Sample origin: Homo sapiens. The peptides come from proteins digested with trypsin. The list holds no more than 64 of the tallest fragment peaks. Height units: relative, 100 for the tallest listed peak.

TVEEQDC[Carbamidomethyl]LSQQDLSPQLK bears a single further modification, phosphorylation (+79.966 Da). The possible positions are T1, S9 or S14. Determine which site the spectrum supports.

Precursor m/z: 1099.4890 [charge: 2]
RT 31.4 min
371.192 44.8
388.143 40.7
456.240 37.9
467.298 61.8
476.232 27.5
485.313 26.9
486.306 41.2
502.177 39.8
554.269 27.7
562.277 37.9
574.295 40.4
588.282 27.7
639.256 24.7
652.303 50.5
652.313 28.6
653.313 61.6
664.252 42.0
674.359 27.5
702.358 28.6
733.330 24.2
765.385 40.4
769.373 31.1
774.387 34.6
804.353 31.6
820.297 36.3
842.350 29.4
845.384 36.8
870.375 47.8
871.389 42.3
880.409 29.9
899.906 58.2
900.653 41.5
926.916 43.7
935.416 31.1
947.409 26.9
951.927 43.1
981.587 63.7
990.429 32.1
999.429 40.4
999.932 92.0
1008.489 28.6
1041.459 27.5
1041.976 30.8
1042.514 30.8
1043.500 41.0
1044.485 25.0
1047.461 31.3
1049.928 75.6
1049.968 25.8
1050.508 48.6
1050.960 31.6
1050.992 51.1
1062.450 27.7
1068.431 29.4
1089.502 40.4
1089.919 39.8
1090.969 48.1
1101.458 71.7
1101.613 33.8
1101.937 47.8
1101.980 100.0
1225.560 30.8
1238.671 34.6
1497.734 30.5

Position of the modification: S14. Written out: TVEEQDC[Carbamidomethyl]LSQQDLS[Phospho]PQLK. Agreement with y_5 at 652.303, y_6 at 765.385 and y_7 at 880.409 is found for S14 but not for S9. ion(s): y_5 at 652.303, y_6 at 765.385 and y_14 2+ at 870.375 | fits: S14 | does not fit: T1.

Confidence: 99%
Fragment assignments:
y_4-H2O: 467.298
y_4: 485.313
y_5: 652.303
y_6: 765.385
y_14 2+: 870.375
y_7: 880.409
y_16-H2O 2+: 990.429
y_16 2+: 999.429
y_16 2+ isotope: 999.932
y_8: 1008.489
precursor-H3PO4 2+: 1050.508
b_9: 1062.450
precursor-NH3 2+: 1090.969
y_11-H3PO4: 1238.671